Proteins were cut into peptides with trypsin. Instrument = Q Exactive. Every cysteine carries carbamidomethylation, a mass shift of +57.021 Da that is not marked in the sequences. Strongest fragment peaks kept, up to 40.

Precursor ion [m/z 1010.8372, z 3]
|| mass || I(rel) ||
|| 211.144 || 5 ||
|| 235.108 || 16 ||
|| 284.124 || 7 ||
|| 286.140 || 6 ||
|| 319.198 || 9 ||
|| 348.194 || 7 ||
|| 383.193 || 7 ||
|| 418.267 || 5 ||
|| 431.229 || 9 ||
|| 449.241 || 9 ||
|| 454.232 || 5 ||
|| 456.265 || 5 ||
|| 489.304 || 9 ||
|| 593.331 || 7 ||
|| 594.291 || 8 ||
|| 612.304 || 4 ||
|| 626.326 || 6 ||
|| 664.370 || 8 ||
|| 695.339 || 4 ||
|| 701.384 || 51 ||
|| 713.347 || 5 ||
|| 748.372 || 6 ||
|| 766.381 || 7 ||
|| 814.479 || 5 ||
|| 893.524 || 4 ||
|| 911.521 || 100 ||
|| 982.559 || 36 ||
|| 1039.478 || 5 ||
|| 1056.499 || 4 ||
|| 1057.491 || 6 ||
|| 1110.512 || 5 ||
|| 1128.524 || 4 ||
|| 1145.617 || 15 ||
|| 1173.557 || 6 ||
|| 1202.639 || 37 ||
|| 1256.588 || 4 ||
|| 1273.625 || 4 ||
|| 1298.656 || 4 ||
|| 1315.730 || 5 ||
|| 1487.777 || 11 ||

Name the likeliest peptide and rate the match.
1. SFLTYTASDAAQSSIGDLGYAPLPDAVATK (near certain)

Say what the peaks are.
{"y9": 911.52, "y7": 701.38, "y12": 1202.64, "y10": 982.56, "b2": 235.11, "y11": 1145.62, "y15": 1487.78, "b4-H2O": 431.23, "y5": 489.30, "y3": 319.20, "b4": 449.24, "b5-H2O": 594.29, "int. PDAV": 383.19, "b3": 348.19, "int. PDA": 284.12, "b7-H2O": 766.38, "int. PLPDAV": 593.33, "int. IGD": 286.14, "b10": 1057.49, "y9++": 456.27, "int. PDAVA": 454.23, "int. PL": 211.14, "b10-H2O": 1039.48, "b11-H2O": 1110.51, "y13": 1315.73, "b6": 713.35, "y4": 418.27, "b6-H2O": 695.34, "b11": 1128.52, "b5": 612.30, "b12": 1256.59}